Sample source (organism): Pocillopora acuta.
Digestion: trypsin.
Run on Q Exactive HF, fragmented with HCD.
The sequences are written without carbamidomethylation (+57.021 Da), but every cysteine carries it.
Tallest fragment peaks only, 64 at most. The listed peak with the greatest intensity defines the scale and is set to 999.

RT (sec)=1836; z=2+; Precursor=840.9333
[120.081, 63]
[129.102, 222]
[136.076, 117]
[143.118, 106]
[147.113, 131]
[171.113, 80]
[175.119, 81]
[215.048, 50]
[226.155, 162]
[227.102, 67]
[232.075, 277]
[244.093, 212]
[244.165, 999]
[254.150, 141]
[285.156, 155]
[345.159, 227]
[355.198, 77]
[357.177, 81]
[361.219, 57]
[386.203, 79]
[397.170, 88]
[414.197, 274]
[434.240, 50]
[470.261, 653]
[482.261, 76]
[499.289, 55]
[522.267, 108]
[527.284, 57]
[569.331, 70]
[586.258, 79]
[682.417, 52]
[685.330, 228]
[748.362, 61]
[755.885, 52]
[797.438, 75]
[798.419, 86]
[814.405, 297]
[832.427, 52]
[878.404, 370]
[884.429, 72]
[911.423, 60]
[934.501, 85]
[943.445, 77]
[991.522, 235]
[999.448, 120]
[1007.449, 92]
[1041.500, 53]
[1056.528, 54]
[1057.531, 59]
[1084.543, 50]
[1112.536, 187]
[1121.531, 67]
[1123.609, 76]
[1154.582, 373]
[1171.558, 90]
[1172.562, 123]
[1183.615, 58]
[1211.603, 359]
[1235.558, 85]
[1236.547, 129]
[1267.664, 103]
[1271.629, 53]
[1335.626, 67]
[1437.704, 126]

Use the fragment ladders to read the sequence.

The neutral mass is 1679.852 Da for the 2+ precursor at m/z 840.9333.

y series, C-terminal residue first, counted from water plus a proton (19.018):
y1 147.113: +128.095 = K
y2 244.165: +97.052 = P
y4 470.261: +226.096 = maybe E + P; order not shown
y5 569.331: +99.070 = V
y6 682.417: +113.086 = L/I
y7 797.438: +115.021 = D
y8 934.501: +137.063 = H
y9 991.522: +57.021 = G
y10 1154.582: +163.060 = Y
y11 1267.664: +113.082 = L/I
Delta (MH+ - last y): 413.20 = an unassigned stretch

Stepping through the b ions from the N-terminus, beginning from a proton (1.007):
b2 171.113: +170.106 = maybe A + V, or G + L/I; order not shown
b3 285.156: +114.043 = N
b4 414.197: +129.041 = E
b5 527.284: +113.087 = L/I
b? 884.429: +357.145 = an unassigned stretch
b? 999.448: +115.019 = D
b? 1112.536: +113.088 = L/I
b? 1211.603: +99.067 = V
b? 1437.704: +226.101 = maybe E + P; order not shown
Delta mass, final b ion to full peptide (MH+ minus water): 225.14 = maybe K + P; order not shown

Together the steps give {170.106}NELYGHDLV{226.101}PK, with each open stretch written as its mass. Any L could be I.

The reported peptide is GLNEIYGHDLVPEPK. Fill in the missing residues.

- GL: calculated 170.106, observed 170.106
- PE: calculated 226.095, observed 226.101
Peptide mass: 1679.852 Da (calculated).

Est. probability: 0.99
Matched peaks:
- 244.165: y2
- 470.261: y4
- 1154.582: y10
- 1211.603: b11
- 414.197: b4
- 991.522: y9
- 129.102: y1-H2O
- 244.093: int NE
- 1112.536: b10
- 226.155: y2-H2O
- 285.156: b3
- 147.113: y1
- 1437.704: b13
- 999.448: b9
- 136.076: imm(Y)
- 143.118: a2
- 1267.664: y11
- 397.170: b4-NH3
- 934.501: y8
- 357.177: int LNE
- 171.113: b2
- 386.203: a4
- 355.198: y3-H2O
- 797.438: y7
- 884.429: b8
- 569.331: y5
- 227.102: int PE
- 1183.615: a11
- 527.284: b5
- 499.289: a5
- 755.885: y13++
- 832.427: prec-NH3++
- 682.417: y6
- 1084.543: a10
Likely co-fragmented peptide: ACLVDLEPGTM(+15.99)DSVR, charge 2, m/z 839.89; its peaks: y1 175.119, b2 232.075, b3 345.159, y3 361.219, y8 878.404, y9 1007.449, y11 1235.558